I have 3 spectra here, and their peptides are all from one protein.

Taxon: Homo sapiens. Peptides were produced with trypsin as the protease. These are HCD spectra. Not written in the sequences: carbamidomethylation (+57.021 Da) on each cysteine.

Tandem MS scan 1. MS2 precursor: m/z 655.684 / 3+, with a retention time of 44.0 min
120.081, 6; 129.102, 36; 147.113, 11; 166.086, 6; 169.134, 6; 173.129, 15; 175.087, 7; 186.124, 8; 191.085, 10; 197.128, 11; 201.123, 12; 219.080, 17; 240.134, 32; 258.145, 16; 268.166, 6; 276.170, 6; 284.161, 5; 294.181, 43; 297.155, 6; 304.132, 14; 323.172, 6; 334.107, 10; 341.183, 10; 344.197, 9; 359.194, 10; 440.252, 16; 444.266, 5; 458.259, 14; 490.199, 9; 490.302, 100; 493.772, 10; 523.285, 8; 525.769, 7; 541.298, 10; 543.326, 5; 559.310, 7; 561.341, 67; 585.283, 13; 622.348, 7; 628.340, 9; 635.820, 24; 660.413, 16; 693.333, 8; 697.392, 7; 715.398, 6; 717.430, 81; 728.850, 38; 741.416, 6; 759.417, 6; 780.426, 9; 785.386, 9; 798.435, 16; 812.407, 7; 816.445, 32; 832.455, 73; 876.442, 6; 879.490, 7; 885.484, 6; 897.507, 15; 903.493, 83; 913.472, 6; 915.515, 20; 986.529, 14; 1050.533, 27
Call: EKTVTSLGVM[Oxidation]ADGVAPVFK
Estimated confidence: near certain
Marked peaks: 120.081 (F immonium), 129.102 (y1-H2O), 147.113 (y1), 173.129 (int(TV-CO)), 191.085 (int(M[Oxidation]A-CO)), 197.128 (y3²⁺), 201.123 (int(TV)), 219.080 (int(M[Oxidation]A)), 240.134 (b2-H2O), 258.145 (b2), 268.166 (int(VAP)), 276.170 (y2-H2O), 294.181 (y2), 304.132 (int(GVM[Oxidation])), 334.107 (int(M[Oxidation]AD)), 341.183 (b3-H2O), 344.197 (int(PVF)), 359.194 (b3), 440.252 (b4-H2O), 458.259 (b4), 490.302 (y4), 493.772 (y10-CH4SO²⁺), 525.769 (y10²⁺), 541.298 (b5-H2O), 559.310 (b5), 561.341 (y5), 660.413 (y6), 717.430 (y7), 741.416 (b7-H2O), 798.435 (b8-H2O), 816.445 (b8), 832.455 (y8), 885.484 (y9-H2O), 897.507 (b9-H2O), 903.493 (y9), 915.515 (b9), 986.529 (y10-CH4SO), 1050.533 (y10)

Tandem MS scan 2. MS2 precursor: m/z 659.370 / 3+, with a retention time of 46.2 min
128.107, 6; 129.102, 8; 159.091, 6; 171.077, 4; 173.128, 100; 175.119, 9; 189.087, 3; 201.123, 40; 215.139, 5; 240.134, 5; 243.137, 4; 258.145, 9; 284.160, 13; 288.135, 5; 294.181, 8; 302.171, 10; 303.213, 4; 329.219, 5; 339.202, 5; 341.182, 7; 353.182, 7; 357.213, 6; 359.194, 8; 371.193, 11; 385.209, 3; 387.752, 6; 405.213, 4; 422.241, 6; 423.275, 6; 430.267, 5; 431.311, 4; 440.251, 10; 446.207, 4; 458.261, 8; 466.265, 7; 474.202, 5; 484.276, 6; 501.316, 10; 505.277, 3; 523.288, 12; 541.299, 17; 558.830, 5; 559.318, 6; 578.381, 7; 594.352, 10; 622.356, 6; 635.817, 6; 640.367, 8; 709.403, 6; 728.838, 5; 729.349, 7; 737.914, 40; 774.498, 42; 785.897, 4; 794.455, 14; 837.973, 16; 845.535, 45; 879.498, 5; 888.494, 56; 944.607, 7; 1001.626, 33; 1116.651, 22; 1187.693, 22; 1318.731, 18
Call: TVTSLGVMADGVAPVFKKR
Estimated confidence: near certain
Marked peaks: 171.077 (int(TS-H2O)), 173.128 (a2), 175.119 (y1), 189.087 (int(TS)), 201.123 (b2), 240.134 (int(SLG-H2O)), 258.145 (int(SLG)), 284.160 (b3-H2O), 288.135 (int(GVM)), 302.171 (b3), 303.213 (y2), 357.213 (int(SLGV)), 359.194 (int(TSLG)), 371.193 (b4-H2O), 387.752 (y6²⁺), 423.275 (y7²⁺), 431.311 (y3), 484.276 (b5-H2O), 501.316 (y9²⁺), 541.299 (b6-H2O), 558.830 (y10²⁺), 578.381 (y4), 594.352 (y11²⁺), 640.367 (b7-H2O), 709.403 (y13²⁺), 737.914 (y14²⁺), 774.498 (y6), 794.455 (y15²⁺), 837.973 (y16²⁺), 845.535 (y7), 879.498 (y17-H2O²⁺), 888.494 (y17²⁺), 944.607 (y8), 1001.626 (y9), 1116.651 (y10), 1187.693 (y11), 1318.731 (y12)

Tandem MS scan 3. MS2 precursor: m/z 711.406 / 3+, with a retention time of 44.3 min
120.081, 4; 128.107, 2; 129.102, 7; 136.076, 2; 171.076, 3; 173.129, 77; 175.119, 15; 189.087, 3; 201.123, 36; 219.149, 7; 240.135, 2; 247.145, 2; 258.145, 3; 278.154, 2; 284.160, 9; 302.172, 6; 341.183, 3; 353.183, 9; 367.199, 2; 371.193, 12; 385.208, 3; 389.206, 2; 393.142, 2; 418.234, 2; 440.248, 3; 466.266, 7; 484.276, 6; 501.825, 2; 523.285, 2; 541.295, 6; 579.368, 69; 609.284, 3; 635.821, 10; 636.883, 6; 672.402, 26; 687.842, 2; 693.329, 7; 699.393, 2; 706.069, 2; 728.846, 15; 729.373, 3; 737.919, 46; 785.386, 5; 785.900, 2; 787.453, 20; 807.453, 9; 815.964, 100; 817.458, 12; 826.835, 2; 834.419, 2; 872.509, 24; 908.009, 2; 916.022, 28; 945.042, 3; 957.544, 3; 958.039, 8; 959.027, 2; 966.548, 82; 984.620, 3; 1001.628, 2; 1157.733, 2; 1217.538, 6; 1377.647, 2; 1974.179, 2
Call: TVTSLGVMADGVAPVFKKRR
Estimated confidence: near certain
Marked peaks: 120.081 (F immonium), 171.076 (int(TS-H2O)), 173.129 (a2), 175.119 (y1), 189.087 (int(TS)), 201.123 (b2), 219.149 (int(VF-CO)), 240.135 (int(SLG-H2O)), 247.145 (int(VF)), 258.145 (int(SLG)), 284.160 (b3-H2O), 302.172 (b3), 371.193 (b4-H2O), 389.206 (b4), 484.276 (b5-H2O), 541.295 (b6-H2O), 579.368 (y10²⁺), 636.883 (y11²⁺), 672.402 (y12²⁺), 737.919 (y13²⁺), 787.453 (y14²⁺), 807.453 (y15-NH3²⁺), 815.964 (y15²⁺), 872.509 (y16²⁺), 916.022 (y17²⁺), 957.544 (y18-H2O²⁺), 958.039 (y18-NH3²⁺), 966.548 (y18²⁺), 984.620 (y8-NH3), 1001.628 (y8), 1157.733 (y10)

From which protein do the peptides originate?
WW domain-binding protein 4 (WBP4, O75554).

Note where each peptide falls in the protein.
EKTVTSLGVMADGVAPVFK (339-357), TVTSLGVMADGVAPVFKKR (341-359), TVTSLGVMADGVAPVFKKRR (341-360).

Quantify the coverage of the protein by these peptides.
The peptides cover 22 of the 376 residues, i.e. 6%.